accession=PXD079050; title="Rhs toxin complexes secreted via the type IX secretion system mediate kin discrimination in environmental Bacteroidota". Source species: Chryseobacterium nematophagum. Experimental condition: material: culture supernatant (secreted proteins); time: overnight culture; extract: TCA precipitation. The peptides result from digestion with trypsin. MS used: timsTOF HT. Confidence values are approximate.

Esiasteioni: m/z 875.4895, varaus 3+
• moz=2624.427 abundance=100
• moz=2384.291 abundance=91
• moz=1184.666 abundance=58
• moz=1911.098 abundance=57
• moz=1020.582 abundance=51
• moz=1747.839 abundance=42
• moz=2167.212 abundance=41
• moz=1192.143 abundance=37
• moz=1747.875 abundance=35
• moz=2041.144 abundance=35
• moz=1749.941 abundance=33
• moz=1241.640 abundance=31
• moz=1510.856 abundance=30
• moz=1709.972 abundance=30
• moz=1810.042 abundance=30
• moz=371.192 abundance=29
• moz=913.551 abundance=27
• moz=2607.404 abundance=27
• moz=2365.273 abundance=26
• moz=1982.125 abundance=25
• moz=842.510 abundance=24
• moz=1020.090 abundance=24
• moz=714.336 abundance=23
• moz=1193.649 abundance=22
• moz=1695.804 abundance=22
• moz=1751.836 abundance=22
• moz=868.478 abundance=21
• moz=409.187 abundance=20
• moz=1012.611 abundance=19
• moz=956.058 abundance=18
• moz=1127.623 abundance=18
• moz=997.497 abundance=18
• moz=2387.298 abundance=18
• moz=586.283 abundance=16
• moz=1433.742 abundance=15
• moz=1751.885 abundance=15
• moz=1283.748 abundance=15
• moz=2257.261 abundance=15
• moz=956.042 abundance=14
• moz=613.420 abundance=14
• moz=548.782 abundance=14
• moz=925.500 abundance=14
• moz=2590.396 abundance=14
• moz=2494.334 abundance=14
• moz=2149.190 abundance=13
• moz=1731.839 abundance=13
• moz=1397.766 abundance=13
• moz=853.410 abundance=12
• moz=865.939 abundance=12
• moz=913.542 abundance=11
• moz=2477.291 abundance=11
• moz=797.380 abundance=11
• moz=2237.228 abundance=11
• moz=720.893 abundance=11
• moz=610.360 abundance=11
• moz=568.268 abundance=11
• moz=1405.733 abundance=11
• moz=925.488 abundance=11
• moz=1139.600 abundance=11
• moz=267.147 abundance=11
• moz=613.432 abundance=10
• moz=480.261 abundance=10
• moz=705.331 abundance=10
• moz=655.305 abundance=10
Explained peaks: b3 (371.192), b5-H2O (568.268), b5 (586.283), b7 (714.336), b8-H2O (797.380), y7 (842.510), y8 (913.551), y18(2+) (956.042), b10-H2O (997.497), y9 (1012.611), y20(2+) (1020.090), y20(2+) 13C (1020.582), y10 (1127.623), y11 (1184.666), y23(2+) (1192.143), y12 (1283.748), y13 (1397.766), y14 (1510.856), y17 (1810.042), y18 (1911.098), y19 (1982.125), y21-H2O (2149.190), y21 (2167.212), y22-NH3 (2237.228), y23-H2O (2365.273), y24-NH3 (2494.334), precursor (2624.427)
Proposed peptide: LQESQGATVTVINVGDVATEPVIRK, probability 99%
PTMs: none; Chemical formula: C113H194N32O39; Theoretical neutral mass: 2623.4181 Da; Mass error: +10.9 ppm; Bonds covered: 15 of 24; Source protein: Electron transfer flavoprotein subunit beta (D1631_11605, A0A3M7TG19); Species: Chryseobacterium nematophagum; Measured neutral mass: 2623.447 Da; Residues the ladder does not order: L1-Q2, V9-V11, T19-K25